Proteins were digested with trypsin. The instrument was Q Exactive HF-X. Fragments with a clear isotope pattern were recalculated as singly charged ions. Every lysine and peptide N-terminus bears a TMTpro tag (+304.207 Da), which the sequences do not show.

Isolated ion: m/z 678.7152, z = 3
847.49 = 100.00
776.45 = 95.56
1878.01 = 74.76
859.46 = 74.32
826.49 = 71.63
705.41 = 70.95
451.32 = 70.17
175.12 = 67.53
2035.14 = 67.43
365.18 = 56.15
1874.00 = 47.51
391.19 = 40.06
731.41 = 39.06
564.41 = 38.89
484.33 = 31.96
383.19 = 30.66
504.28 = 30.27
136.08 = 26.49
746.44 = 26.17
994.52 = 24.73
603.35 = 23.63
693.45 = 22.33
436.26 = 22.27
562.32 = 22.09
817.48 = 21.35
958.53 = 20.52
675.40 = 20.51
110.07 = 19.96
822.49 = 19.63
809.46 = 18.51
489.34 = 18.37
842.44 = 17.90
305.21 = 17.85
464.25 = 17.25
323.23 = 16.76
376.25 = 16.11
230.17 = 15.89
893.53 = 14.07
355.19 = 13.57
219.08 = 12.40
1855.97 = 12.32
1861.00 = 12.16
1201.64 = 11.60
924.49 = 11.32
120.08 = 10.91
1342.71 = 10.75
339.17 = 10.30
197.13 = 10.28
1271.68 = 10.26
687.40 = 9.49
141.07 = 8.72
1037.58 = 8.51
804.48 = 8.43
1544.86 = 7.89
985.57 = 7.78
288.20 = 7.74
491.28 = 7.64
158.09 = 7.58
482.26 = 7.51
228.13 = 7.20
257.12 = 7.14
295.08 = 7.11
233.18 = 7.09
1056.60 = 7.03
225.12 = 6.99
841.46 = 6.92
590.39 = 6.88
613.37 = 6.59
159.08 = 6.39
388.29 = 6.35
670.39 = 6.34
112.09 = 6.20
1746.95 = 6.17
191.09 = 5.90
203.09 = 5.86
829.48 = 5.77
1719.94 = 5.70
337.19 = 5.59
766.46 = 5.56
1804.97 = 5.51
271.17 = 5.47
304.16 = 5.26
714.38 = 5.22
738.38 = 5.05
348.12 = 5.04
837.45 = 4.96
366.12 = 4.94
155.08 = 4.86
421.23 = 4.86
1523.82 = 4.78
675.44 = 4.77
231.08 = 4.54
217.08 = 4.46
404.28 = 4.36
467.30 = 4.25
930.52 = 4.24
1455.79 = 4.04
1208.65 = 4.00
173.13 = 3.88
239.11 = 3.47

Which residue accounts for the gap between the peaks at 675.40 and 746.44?
Spacing 71.04 -> alanine (A), residue mass 71.04.

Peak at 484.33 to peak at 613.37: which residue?
Difference 129.04, in line with glutamate (E) (residue mass 129.04).

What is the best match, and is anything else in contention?
GEALAAYLDGREPVLR (confidence 0.99)

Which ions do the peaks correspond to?
m/z 112.09: imm R-17
m/z 136.08: imm Y
m/z 158.09: y1-17
m/z 175.12: y1
m/z 271.17: y2-17
m/z 288.20: y2
m/z 305.21: whole tag
m/z 467.30: y4-17
m/z 484.33: y4
m/z 491.28: b2
m/z 562.32: b3
m/z 613.37: y5
m/z 675.40: b4
m/z 746.44: b5
m/z 809.46: y7-17
m/z 817.48: b6
m/z 826.49: y7
m/z 924.49: y8-17
m/z 930.52: b15^2+
m/z 1037.58: y9-17
m/z 1208.65: b9
m/z 1271.68: y11-17
m/z 1342.71: y12-17
m/z 1455.79: y13-17
m/z 1746.95: b14